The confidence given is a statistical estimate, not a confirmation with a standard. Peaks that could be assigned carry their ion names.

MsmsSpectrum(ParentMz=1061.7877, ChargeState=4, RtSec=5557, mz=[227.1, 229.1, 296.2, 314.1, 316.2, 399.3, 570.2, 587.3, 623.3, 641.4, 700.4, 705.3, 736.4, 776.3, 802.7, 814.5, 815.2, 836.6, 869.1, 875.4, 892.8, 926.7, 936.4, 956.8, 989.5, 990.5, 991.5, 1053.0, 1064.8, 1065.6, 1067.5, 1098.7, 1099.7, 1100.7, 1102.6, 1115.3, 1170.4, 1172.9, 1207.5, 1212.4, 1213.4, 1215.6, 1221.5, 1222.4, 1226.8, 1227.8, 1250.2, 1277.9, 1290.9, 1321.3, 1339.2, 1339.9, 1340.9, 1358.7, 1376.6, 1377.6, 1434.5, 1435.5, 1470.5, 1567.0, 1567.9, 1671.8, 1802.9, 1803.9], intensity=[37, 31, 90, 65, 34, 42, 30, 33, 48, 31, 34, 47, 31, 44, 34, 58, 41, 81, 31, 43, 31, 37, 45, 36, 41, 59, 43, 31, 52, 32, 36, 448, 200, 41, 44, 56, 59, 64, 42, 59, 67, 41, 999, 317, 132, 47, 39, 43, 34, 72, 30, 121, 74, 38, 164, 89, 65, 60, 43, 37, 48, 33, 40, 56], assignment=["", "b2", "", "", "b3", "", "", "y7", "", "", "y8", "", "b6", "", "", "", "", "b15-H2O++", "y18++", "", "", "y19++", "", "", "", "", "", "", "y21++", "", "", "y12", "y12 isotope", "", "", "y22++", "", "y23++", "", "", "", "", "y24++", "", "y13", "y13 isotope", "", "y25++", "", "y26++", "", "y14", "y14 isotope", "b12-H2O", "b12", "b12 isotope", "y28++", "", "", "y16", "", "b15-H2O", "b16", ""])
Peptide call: IDSYQEPFTHSAPESIPDTFEDAVNILKPSTIIGVAGAGR as its M+1 isotope (prob. 0.85)
Mods: none
Elemental formula: C189H292N48O63
Matched intensity: 61%
Protein: NAD-dependent malic enzyme, mitochondrial (ME2, P23368)
Organism: Homo sapiens
Observed mass: 4243.122 Da (M+1 peak)
Residues whose order the peaks leave open: I1-D2, Y4-E6, P7-A12, P13-E14, F20-E21, A23-V24, N25-I26, P29-I32, G34-R40

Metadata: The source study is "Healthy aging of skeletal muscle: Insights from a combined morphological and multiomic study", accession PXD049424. The sample was sourced from Homo sapiens. Digestion enzyme: trypsin. Fragmentation by HCD; spectra measured on Orbitrap Fusion Lumos. The fragment scans are low resolution (about ±0.5 m/z).